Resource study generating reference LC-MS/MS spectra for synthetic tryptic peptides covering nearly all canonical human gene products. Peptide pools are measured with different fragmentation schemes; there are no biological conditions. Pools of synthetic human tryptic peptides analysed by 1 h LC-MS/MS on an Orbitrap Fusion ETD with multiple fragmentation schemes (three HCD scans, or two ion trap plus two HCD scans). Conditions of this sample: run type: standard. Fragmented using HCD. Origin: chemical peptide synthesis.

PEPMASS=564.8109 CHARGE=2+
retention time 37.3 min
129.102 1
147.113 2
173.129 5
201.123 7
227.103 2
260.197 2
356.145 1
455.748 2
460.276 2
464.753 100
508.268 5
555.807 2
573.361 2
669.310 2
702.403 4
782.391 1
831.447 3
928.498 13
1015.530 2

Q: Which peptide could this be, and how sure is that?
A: LSPEELAELK
Match confidence: 99%

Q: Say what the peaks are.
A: y1-18 129.102 | y1 147.113 | a2 173.129 | b2 201.123 | int(PE) 227.103 | y2 260.197 | int(PEE) 356.145 | y8-18^2+ 455.748 | y4 460.276 | y8^2+ 464.753 | y9^2+ 508.268 | parent-18^2+ 555.807 | y5 573.361 | int(PEELAE) 669.310 | y6 702.403 | y7 831.447 | y8 928.498 | y9 1015.530